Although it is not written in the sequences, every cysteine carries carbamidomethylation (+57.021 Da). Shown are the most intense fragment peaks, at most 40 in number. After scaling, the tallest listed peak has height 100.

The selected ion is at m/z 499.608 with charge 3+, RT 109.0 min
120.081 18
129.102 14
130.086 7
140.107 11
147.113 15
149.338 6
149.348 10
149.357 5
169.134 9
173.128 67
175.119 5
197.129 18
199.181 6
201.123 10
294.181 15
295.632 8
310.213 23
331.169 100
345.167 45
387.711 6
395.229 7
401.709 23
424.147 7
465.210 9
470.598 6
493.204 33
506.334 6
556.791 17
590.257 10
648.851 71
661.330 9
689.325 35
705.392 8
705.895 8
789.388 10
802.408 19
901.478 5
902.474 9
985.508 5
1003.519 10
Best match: SLK[Propionyl]DRGFELTFK
Assignment confidence: 0.90
PTMs: propionylation on K3
Bond coverage: 6 of 11
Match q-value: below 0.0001
Organism: Homo sapiens
Observed mass: 1495.802 Da
Residues whose order the peaks leave open: D4-L9
Peak assignments: {"y1+ +K": 147.113, "y2+ +F": 294.181, "y3+ +T": 395.229, "y9++": 556.791, "y10++ +K[Propionyl]": 648.851, "y11++ +L": 705.392, "y11+++": 470.598, "b2+ +SL": 201.123, "y1-H2O+": 129.102, "y1-NH3+": 130.086, "a2+": 173.128, "imm F": 120.081, "y11++ isotope": 705.895}

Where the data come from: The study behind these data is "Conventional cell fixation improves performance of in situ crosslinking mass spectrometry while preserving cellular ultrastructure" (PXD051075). The study's record names Escherichia coli and Homo sapiens. Experimental condition: strain: A549; material: cells; treatment: no fixation; dose: 1 mM labeling reagent; time: 30 min labeling; medium: Ham's F-12K with 10% FBS. Digested with trypsin. Run on Orbitrap Eclipse, fragmented with HCD.